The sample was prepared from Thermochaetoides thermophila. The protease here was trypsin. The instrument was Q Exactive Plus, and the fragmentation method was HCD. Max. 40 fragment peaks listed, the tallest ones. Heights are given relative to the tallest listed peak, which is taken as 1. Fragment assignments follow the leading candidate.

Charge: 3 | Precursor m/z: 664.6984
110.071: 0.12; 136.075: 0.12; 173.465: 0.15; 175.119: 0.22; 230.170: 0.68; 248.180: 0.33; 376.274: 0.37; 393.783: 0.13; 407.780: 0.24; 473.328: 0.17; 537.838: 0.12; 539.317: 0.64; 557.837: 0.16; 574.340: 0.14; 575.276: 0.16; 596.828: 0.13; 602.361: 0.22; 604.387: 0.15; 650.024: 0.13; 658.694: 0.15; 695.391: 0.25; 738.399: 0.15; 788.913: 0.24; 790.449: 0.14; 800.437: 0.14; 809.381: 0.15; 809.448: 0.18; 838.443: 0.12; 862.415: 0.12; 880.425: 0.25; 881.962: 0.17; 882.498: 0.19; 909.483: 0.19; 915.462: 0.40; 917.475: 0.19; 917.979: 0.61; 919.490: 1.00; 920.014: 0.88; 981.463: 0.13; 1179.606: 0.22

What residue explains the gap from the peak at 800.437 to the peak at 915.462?
Between the peaks lies a gap of 115.025, matching aspartate (D), for which the residue mass is 115.027.

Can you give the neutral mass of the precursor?
That works out to 1991.073 Da: (m/z − 1.00728) × 3.

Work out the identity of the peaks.
y1 (175.12) | y7++ (539.32) | y8++ (596.83) | y11++ (738.40) | y12++ (788.91) | y13++ (838.44) | b4 (574.34) | b6 (800.44) | b7 (915.46) | b13++ (909.48) | p-H2O+++ (658.69) | whole tag (230.17)

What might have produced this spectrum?
#1 [+229.1629]-SVTGPEDTMAELK[+229.1629]R (prob. 99%)

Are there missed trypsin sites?
1, C-terminal to K13.

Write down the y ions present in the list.
y1, y7, y8, y11, y12 and y13.

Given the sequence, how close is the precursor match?
The expected m/z is 664.6994, making the error -1.5 ppm.

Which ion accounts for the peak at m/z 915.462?
At m/z 915.462 the ion is b7, which denotes the first 7 residues (SVTGPED), charge 1+.